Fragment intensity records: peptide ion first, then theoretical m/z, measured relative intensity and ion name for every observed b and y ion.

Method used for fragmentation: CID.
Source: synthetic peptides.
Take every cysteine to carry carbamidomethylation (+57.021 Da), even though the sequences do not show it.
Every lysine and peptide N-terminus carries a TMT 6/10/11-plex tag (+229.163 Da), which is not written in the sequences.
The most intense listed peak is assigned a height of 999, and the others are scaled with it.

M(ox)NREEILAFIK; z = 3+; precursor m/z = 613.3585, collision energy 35
* 376.276;749 y1
* 453.221;250 b5++
* 489.360;749 y2
* 566.305;749 b7++
* 601.824;999 b8++
* 636.428;749 y3
* 675.358;749 b9++
* 707.465;500 y4
* 731.900;250 b10++

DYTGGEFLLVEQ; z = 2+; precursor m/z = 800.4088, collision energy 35
* 276.119;161 y2
* 345.197;226 b1
* 375.187;193 y3
* 488.271;290 y4
* 508.260;129 b2
* 601.356;161 y5
* 609.308;64 b3
* 666.330;612 b4
* 723.351;64 b5
* 748.424;322 y6
* 852.394;193 b6
* 877.467;64 y7
* 934.488;64 y8
* 991.509;64 y9
* 999.462;193 b7
* 1092.557;64 y10
* 1112.546;774 b8
* 1225.630;709 b9
* 1255.620;258 y11
* 1324.699;999 b10
* 1453.741;290 b11

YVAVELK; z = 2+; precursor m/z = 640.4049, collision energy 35
* 376.276;420 y1
* 393.234;789 b1
* 489.360;729 y2
* 492.302;709 b2
* 563.339;749 b3
* 618.402;609 y3
* 662.407;410 b4
* 717.471;549 y4
* 788.508;999 y5
* 791.450;729 b5
* 887.576;829 y6
* 904.534;290 b6